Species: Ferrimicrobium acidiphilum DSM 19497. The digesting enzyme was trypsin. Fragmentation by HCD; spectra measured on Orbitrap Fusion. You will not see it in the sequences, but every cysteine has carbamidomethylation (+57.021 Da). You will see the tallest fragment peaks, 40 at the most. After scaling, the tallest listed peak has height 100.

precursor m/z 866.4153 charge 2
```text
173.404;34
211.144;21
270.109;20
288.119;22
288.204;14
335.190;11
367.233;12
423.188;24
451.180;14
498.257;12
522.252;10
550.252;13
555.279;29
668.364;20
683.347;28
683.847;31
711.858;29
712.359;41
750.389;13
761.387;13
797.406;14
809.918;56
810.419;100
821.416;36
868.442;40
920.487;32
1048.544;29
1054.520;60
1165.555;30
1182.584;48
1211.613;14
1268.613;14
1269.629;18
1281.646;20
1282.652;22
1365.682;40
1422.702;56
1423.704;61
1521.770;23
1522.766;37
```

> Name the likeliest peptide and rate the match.
ATDYVQWAELGYTSK [99%]

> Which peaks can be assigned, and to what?
b3-H2O 270.109, b3 288.119, y3 335.190, a4 423.188, b4 451.180, y4 498.257, b5 550.252, y5 555.279, y6 668.364, y7 797.406, y8 868.442, y9 1054.520, y10-NH3 1165.555, y10 1182.584, y11 1281.646, y11 iso1 1282.652